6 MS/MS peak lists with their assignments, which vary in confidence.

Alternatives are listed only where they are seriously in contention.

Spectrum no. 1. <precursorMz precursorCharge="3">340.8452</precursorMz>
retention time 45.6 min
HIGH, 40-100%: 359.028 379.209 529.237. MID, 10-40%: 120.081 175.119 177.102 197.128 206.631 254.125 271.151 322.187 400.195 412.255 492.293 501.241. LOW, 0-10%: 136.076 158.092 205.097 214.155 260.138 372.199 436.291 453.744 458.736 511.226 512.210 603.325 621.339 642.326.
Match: NREELGFR
Reliability: high
Bonds covered: 7 of 7
Assignments:
mz,ion
120.081,immonium F
158.092,y_1-17
175.119,y_1
177.102,internal GF-28
205.097,internal GF
254.125,b_2-17
271.151,b_2
322.187,y_2
372.199,a_3
379.209,y_3
400.195,b_3
453.744,y_7^2+
492.293,y_4
501.241,a_4
511.226,b_4-18
512.210,b_4-17
529.237,b_4
603.325,y_5-18
621.339,y_5
642.326,b_5

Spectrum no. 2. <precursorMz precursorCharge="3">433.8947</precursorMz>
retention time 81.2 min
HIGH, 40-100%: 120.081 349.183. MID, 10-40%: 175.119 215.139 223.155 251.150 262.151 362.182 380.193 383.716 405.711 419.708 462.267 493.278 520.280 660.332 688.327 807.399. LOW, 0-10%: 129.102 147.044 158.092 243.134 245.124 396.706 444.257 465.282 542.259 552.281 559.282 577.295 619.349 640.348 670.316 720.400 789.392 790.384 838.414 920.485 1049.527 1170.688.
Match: HIEIFT(-18.01)DLSSR
Reliability: low
Other contenders: HIEIFTD(-18.01)LSSR - low
Assignments for the leading candidate:
mz,ion
120.081,immonium F
158.092,y_1-17
175.119,y_1
215.139,internal IE-28
223.155,a_2
243.134,internal IE
245.124,y_2-17
251.150,b_2
262.151,y_2
349.183,y_3
362.182,b_3-18
380.193,b_3
419.708,b_7^2+
444.257,y_4-18
462.267,y_4
465.282,a_4
493.278,b_4
559.282,y_5-18
577.295,y_5
640.348,b_5
660.332,y_6
789.392,y_7-18
807.399,y_7
838.414,b_7
920.485,y_8
1049.527,y_9

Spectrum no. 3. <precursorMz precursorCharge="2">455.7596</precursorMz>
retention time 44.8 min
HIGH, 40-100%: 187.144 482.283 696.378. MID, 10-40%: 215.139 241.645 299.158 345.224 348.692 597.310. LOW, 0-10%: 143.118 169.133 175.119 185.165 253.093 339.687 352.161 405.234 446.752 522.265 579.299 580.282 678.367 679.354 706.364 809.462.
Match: TLVDHGIR
Reliability: high
Bonds covered: 6 of 7; Specificity: one end was not made by the enzyme
Assignments:
mz,ion
175.119,y_1
187.144,a_2
215.139,b_2
241.645,y_4^2+
253.093,internal DH
299.158,y_5^2+
339.687,y_6-18^2+
345.224,y_3
348.692,y_6^2+
352.161,internal VDH
405.234,y_7^2+
446.752,prec-18^2+
482.283,y_4
579.299,y_5-18
580.282,y_5-17
597.310,y_5
678.367,y_6-18
679.354,y_6-17
696.378,y_6
809.462,y_7

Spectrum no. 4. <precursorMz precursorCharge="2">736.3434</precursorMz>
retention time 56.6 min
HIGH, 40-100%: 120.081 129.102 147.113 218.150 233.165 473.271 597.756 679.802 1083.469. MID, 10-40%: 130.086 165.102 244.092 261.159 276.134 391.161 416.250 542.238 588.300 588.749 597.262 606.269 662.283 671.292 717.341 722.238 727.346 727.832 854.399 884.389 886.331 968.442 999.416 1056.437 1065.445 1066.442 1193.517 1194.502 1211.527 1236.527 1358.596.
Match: IFQDNHEDGPTAK
Reliability: high
Bonds covered: 11 of 12; Specificity: one end was not made by the enzyme
Assignments:
mz,ion
120.081,immonium F
129.102,y_1-18
130.086,y_1-17
147.113,y_1
218.150,y_2
233.165,a_2
244.092,internal QD
261.159,b_2
276.134,internal FQ
391.161,internal FQD
416.250,y_4
473.271,y_5
542.238,y_10^2+
588.300,y_6
597.262,y_11-18^2+
597.756,y_11-17^2+
606.269,y_11^2+
671.292,y_12-17^2+
679.802,y_12^2+
717.341,y_7
727.832,prec-17^2+
854.399,y_8
884.389,b_7
968.442,y_9
999.416,b_8
1056.437,b_9
1066.442,y_10-17
1083.469,y_10
1193.517,y_11-18
1194.502,y_11-17
1211.527,y_11
1236.527,b_11-18
1358.596,y_12

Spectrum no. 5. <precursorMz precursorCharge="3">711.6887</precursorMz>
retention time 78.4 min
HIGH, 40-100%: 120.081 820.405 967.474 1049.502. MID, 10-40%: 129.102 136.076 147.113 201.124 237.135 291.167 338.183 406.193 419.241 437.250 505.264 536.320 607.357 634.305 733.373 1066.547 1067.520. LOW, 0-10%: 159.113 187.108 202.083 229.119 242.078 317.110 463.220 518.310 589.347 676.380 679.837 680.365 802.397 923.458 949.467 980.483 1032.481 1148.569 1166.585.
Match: VHTVVASNN(+0.98)GSVFSVEVDGSK
Reliability: fairly high
Other contenders: VHTVVASN(+0.98)NGSVFSVEVDGSK - very low
Bonds covered: 16 of 20
Assignments for the leading candidate:
mz,ion
120.081,immonium F
129.102,y_1-18
147.113,y_1
159.113,internal SV-28
187.108,internal SV
201.124,internal TV
202.083,internal SN
229.119,internal VE
237.135,b_2
291.167,y_3
317.110,internal SNN(+0.98)
338.183,b_3
406.193,y_4
419.241,b_4-18
437.250,b_4
463.220,internal FSVE
505.264,y_5
518.310,b_5-18
536.320,b_5
589.347,b_6-18
607.357,b_6
634.305,y_6
676.380,b_7-18
733.373,y_7
802.397,y_8-18
820.405,y_8
923.458,b_9
949.467,y_9-18
967.474,y_9
980.483,b_10
1049.502,b_11-18
1066.547,y_10
1067.520,b_11
1148.569,b_12-18
1166.585,b_12

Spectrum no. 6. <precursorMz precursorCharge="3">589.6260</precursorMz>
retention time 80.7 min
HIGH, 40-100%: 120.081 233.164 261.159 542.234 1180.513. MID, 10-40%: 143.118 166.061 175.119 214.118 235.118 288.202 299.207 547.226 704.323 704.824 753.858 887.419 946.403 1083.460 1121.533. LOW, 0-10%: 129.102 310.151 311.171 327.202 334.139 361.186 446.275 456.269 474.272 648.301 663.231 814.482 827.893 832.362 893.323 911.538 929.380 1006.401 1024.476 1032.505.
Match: LFVGGLNFNTDEQALE
Reliability: very low
Assignments:
mz,ion
120.081,immonium F
214.118,internal VGG
233.164,a_2
261.159,b_2
327.202,internal VGGL
361.186,internal FVGG
446.275,a_5
456.269,b_5-18
474.272,b_5
704.323,y_6
1180.513,y_10

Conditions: Species sampled: Homo sapiens. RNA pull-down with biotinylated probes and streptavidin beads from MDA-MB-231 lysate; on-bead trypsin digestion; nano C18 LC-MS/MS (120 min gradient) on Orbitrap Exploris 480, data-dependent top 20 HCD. Recorded for this sample: strain: MDA-MB-231; material: cell lysate; extract: RNA pull-down with biotinylated antisense probe, on-bead tryptic digest. The protease here was trypsin. Instrument = Orbitrap Exploris 480; fragmentation = HCD.